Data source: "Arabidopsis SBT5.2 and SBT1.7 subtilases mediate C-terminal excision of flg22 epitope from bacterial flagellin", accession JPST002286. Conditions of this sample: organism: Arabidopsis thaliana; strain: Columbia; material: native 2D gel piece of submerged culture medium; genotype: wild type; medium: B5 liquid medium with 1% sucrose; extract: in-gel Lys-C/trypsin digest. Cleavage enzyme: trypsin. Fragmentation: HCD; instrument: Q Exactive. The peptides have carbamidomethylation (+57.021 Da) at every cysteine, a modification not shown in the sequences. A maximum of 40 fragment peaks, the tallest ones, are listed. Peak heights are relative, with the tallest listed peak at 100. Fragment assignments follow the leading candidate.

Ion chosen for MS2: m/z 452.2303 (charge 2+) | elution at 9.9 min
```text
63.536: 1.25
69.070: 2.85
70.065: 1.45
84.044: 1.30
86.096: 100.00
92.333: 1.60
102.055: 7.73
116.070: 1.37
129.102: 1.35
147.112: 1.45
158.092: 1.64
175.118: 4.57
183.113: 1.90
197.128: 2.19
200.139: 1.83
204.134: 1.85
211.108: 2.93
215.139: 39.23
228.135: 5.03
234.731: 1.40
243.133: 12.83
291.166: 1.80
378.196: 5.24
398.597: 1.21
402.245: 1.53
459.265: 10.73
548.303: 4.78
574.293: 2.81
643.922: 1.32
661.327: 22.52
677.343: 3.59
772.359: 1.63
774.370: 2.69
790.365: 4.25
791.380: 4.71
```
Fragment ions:
- y1, 175.118
- y3, 402.245
- y4, 459.265
- y5, 574.293
- y6, 661.327
- y7, 790.365
- b2, 243.133
- y1-NH3, 158.092
- y7-H2O, 772.359
- a2, 215.139
- internal NI-CO, 200.139
- internal NI, 228.135
- imm. E-H2O, 84.044
- imm. L/I, 86.096
- imm. E, 102.055
Assignment: LESDGNIR
ID confidence: 75%
Other candidates: LESDGNLR, 25%
Mass alone cannot separate the I and L versions.
Neutral mass: 902.446 Da